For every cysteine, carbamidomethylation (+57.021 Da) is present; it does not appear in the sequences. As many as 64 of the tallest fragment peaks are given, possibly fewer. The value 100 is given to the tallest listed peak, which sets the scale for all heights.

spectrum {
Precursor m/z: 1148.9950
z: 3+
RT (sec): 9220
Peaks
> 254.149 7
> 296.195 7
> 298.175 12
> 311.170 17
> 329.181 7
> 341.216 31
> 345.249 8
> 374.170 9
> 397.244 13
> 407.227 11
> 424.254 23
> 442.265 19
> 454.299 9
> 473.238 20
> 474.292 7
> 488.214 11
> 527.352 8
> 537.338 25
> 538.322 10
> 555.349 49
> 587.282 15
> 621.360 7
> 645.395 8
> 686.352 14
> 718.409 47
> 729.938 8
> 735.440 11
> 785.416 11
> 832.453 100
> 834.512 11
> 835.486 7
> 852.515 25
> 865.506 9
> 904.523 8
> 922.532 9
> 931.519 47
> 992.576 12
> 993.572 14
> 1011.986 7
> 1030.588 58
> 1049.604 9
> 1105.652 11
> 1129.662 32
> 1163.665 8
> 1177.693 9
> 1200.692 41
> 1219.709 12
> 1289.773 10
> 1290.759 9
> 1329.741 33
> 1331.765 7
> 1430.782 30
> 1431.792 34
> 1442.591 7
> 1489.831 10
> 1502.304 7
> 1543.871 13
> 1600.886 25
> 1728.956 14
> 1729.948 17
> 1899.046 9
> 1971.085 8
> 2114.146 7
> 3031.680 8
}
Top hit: LLNLTPLSPGVALSVAGLGAGLTEAVVVNPFEVVK
Confidence in the match: high, 99%
Modified residues: none; Calculated mass: 3443.9643 Da; Precursor mass error: -0.3 ppm; Explained intensity: 74%; Cleavages seen: 21 of 34; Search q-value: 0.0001; Organism: Sparus aurata; Measured neutral mass: 3443.963 Da; Stretches of unproven order: L1-N3, P6-S8, P9-V11, A12-L13, S14-A16, G17-L18, G19-A20, V33-K35
Ion assignments: 345.249: y3; 474.292: y4; 621.360: y5; 718.409: y6; 832.453: y7; 931.519: y8; 1030.588: y9; 1129.662: y10; 1200.692: y11; 1329.741: y12; 1430.782: y13; 1543.871: y14; 1600.886: y15; 1728.956: y17; 1899.046: y19; 341.216: b3; 454.299: b4; 555.349: b5; 852.515: b8; 1105.652: b11; 1289.773: b13; 537.338: b5-H2O; 538.322: b5-NH3; 834.512: b8-H2O; 835.486: b8-NH3; 527.352: a5; 254.149: internal PGV; 298.175: internal PLS; 311.170: internal VNP; 329.181: internal NLT; 374.170: internal PFE; 442.265: internal LNLT; 473.238: internal PFEV; 488.214: internal NPFE; 1431.792: y13 iso1; 1729.948: y17 iso1

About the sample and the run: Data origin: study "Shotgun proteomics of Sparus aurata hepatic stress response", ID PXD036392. The sample analysed here came from Sparus aurata. Proteins were digested with trypsin. Spectra were acquired on Q Exactive.